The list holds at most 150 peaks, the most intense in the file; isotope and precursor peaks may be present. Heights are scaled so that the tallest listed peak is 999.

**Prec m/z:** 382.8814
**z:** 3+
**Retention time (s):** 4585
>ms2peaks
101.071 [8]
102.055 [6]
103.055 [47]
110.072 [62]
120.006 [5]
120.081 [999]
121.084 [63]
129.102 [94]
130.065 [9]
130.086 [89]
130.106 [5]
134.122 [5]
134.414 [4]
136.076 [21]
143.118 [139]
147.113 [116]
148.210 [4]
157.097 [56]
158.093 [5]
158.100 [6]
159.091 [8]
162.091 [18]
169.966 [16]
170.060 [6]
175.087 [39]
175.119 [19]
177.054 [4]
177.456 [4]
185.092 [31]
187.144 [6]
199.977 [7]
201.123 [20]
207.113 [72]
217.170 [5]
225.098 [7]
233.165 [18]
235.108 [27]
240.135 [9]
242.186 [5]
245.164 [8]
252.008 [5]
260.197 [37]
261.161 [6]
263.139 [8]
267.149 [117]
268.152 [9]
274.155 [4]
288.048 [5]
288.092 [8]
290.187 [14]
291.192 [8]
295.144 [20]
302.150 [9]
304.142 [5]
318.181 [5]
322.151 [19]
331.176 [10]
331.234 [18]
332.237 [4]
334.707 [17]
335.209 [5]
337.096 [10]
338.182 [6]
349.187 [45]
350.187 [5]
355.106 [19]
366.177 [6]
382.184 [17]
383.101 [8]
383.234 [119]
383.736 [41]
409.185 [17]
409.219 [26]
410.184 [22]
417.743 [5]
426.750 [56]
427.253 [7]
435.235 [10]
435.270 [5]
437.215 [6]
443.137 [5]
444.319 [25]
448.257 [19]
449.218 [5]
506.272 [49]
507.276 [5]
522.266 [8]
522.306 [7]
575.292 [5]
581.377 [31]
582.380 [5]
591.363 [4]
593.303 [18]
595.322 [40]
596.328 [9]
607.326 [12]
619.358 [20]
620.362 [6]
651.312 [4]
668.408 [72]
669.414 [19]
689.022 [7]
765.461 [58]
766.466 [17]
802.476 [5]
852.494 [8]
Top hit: FFSPSHIALK
Reliability: 0.99
PTMs: none
Share of listed intensity explained: 71%
From protein: Asporin (ASPN, Q9BXN1)
Taxon: Homo sapiens
Observed mass: 1145.622 Da
Stretches of unproven order: none
Fragment assignments:
mz,ion
110.072,H immonium
120.081,F immonium
121.084,F immonium isotope
129.102,y1-H2O
130.086,y1-NH3
130.106,y1-H2O isotope
147.113,y1
157.097,SP-CO internal
158.100,SP-CO internal isotope
185.092,SP internal
207.113,FS-CO internal
225.098,SH internal
235.108,FS internal
242.186,y2-H2O
260.197,y2
267.149,a2
268.152,a2 isotope
295.144,b2
304.142,PSH-H2O internal
322.151,PSH internal
331.234,y3
332.237,y3 isotope
334.707,y6++
335.209,y6++ isotope
338.182,SHI internal
409.185,SPSH internal
409.219,SHIA internal
417.743,y8-H2O++
426.750,y8++
427.253,y8++ isotope
435.235,PSHI internal
435.270,HIAL internal
444.319,y4
506.272,PSHIA internal
507.276,PSHIA internal isotope
581.377,y5
582.380,y5 isotope
619.358,PSHIAL internal
620.362,PSHIAL internal isotope
668.408,y6
669.414,y6 isotope
765.461,y7
766.466,y7 isotope
852.494,y8

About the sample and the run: This sample is of Homo sapiens origin. Conditions of this sample: extract: depleted plasma, basic reversed-phase peptide fraction; fraction: 1. Fragmentation technique: HCD.